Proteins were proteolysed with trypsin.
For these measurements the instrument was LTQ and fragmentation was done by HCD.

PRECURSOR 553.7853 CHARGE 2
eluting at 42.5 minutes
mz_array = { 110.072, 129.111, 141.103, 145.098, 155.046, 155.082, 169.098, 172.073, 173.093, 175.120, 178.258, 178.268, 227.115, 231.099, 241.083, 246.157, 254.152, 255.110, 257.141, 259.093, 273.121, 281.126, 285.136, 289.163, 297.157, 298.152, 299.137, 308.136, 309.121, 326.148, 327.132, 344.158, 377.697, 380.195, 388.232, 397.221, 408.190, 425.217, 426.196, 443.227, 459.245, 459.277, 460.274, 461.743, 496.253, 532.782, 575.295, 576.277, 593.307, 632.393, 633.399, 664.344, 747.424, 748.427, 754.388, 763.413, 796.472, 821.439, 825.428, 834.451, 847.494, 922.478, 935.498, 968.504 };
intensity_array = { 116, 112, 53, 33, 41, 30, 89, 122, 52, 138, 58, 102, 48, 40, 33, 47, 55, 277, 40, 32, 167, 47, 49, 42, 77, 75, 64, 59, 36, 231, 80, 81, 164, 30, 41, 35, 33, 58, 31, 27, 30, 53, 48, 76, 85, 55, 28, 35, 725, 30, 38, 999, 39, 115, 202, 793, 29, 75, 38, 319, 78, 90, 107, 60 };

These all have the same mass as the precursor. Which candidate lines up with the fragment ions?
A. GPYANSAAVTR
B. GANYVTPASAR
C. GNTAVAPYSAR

Answer: C (GNTAVAPYSAR). Matched b and y ions: 2 for A, 2 for B and 13 for C.

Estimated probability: 99%
Fragment matches: 175.120 [y1 +R], 246.157 [y2 +A], 496.253 [y4 +YS], 593.307 [y5 +P], 297.157 [y5++], 664.344 [y6 +A], 763.413 [y7 +V], 834.451 [y8 +A], 935.498 [y9 +T], 172.073 [b2 +GN], 273.121 [b3 +T], 344.158 [b4 +A], 443.227 [b5 +V], 575.295 [y5-H2O], 576.277 [y5-NH3], 459.245 [y9-H2O++], 155.046 [b2-NH3], 255.110 [b3-H2O], 326.148 [b4-H2O], 327.132 [b4-NH3], 425.217 [b5-H2O], 426.196 [b5-NH3], 141.103 [int(AP-CO)], 145.098 [int(TA-CO)], 155.082 [int(TA-H2O)], 169.098 [int(AP)], 173.093 [int(TA)]